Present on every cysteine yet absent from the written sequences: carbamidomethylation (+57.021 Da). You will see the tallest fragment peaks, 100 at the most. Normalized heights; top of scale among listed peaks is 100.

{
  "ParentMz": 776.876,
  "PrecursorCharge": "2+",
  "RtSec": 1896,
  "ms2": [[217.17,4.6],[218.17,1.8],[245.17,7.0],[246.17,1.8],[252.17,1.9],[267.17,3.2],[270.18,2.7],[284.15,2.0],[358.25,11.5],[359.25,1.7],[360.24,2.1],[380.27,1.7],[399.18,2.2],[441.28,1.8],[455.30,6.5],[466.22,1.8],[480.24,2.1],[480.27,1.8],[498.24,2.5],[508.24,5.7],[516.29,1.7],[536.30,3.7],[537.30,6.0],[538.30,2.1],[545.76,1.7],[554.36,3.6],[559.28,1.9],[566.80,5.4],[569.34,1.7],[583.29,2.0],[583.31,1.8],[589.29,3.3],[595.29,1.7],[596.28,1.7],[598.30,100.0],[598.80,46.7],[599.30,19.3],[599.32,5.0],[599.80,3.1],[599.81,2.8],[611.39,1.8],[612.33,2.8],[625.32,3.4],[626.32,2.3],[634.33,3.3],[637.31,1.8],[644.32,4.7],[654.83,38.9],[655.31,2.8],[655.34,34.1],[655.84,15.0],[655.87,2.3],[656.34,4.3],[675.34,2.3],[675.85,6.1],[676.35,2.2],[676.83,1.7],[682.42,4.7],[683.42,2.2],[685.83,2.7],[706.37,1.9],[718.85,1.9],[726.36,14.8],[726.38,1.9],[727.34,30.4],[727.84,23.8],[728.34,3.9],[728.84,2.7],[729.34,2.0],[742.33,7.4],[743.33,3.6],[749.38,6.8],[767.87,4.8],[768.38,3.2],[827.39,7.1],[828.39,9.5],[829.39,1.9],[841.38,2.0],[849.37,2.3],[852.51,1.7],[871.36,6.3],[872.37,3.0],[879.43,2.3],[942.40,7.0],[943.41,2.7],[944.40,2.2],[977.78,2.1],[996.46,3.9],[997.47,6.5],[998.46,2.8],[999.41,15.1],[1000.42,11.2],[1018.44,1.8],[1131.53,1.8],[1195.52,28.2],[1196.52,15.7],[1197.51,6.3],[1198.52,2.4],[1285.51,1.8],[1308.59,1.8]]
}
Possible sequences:
1) MILPVGAESFRDAM[Oxidation] 99%
Modified residues: oxidation on M14
Chemical formula: C67H109N17O21S2
Monoisotopic mass: 1551.7425 Da
Bonds covered: 9 of 13
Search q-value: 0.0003
Protein match: Gamma-enolase (ENO2, P09104)
Residues: 169-182
Taxon: Homo sapiens
Residues whose order the peaks leave open: M1-I2, R11-M14
Annotation: 217.17: a2, 245.17: b2, 358.25: b3, 359.25: b3 M+1, 455.30: b4, 508.24: y4, 536.30: b5-H2O, 554.36: b5, 583.29: a6, 598.30: y11++, 654.83: y12++, 655.34: y5, 682.42: b7, 683.42: b7 M+1, 742.33: y6, 743.33: y6 M+1, 767.87: precursor-H2O++, 871.36: y7, 872.37: y7 M+1, 942.40: y8, 943.41: y8 M+1, 999.41: y9, 1000.42: y9 M+1, 1195.52: y11, 1196.52: y11 M+1

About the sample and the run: The sample comes from Homo sapiens. Recorded for this sample: material: neural retina; clinical group: healthy (no visual impairment). Digested with chymotrypsin. Analysis was carried out on timsTOF Pro 2. Expect fragment mass errors of up to 0.5 m/z.